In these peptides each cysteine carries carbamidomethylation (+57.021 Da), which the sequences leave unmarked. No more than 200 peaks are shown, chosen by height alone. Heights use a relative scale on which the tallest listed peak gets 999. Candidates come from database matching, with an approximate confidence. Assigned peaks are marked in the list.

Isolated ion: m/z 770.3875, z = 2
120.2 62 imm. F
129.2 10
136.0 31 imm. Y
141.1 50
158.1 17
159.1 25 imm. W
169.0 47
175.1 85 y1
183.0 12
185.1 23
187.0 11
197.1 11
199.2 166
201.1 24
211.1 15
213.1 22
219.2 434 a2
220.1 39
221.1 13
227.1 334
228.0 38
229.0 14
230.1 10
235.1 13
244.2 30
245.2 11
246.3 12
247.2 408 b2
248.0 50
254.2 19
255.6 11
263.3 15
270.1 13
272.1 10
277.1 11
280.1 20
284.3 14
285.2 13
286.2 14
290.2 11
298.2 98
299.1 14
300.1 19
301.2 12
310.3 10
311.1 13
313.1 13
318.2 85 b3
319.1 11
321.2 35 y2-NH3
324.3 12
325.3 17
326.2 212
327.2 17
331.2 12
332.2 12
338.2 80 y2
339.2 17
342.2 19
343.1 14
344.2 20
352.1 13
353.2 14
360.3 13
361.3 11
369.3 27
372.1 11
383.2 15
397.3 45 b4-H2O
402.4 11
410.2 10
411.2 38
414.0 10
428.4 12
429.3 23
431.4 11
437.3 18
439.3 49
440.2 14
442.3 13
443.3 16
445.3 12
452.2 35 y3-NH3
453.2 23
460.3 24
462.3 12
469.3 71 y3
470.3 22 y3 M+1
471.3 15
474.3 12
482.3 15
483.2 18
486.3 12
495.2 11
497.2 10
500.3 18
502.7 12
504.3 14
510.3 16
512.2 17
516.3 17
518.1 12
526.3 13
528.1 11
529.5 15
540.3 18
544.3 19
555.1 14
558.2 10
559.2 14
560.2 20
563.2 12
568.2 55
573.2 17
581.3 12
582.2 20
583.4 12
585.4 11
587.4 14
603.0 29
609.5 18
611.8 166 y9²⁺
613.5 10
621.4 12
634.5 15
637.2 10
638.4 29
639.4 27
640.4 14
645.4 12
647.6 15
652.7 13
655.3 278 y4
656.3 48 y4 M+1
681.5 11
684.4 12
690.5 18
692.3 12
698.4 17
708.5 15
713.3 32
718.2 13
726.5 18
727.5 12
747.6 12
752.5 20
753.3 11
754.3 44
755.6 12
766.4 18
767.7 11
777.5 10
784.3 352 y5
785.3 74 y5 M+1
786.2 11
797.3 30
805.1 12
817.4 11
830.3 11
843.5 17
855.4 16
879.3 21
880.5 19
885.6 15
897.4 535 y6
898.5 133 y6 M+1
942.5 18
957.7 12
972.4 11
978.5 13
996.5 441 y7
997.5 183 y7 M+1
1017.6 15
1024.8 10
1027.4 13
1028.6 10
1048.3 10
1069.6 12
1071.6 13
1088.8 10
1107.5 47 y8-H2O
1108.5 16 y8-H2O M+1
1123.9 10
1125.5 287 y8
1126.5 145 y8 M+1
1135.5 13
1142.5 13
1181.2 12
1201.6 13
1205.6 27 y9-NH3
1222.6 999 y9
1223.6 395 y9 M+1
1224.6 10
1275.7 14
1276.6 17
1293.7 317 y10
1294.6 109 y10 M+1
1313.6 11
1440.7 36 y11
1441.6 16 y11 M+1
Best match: VFAPEVLEWMYR [0.99]
PTMs: none
Elemental formula: C74H106N16O18S
Calculated mass: 1538.7592 Da
Bond coverage: 11 of 11
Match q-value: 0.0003
Neutral mass: 1538.760 Da
Residues the ladder does not order: none

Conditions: The specimen is from Solanum lycopersicum. Experimental condition: strain: Micro-Tom; material: fruit plastoglobules. Enzyme used for proteolysis: trypsin. Run on Orbitrap Exploris 480. Expect fragment mass errors of up to 0.5 m/z.